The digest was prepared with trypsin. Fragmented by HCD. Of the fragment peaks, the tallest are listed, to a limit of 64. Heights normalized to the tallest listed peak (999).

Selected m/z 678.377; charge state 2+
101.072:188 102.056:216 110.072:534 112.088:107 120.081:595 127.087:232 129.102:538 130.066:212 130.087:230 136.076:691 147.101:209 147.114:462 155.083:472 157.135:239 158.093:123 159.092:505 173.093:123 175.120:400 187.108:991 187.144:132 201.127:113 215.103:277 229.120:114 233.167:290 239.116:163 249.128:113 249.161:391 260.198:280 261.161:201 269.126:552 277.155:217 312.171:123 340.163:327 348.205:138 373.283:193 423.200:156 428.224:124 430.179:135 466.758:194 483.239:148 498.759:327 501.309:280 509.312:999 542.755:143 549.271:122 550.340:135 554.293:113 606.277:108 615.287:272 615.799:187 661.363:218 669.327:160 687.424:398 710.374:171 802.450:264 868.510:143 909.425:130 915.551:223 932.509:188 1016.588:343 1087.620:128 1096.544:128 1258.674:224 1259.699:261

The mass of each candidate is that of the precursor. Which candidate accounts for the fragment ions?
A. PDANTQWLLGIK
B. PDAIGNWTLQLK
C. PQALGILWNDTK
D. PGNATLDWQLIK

Answer: D

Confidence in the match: 0.90
Peak identities: 101.072 = immonium Q, 127.087 = a2+, 129.102 = y1-H2O+, 130.087 = y1-NH3+, 147.114 = y1+, 155.083 = b2+, 159.092 = immonium W, 260.198 = y2+, 269.126 = b3+, 340.163 = b4+, 373.283 = y3+, 423.200 = b5-H2O+, 554.293 = b6+, 669.327 = b7+, 687.424 = y5+, 802.450 = y6+, 1016.588 = y8+, 1087.620 = y9+, 1096.544 = b10+, 1258.674 = y11+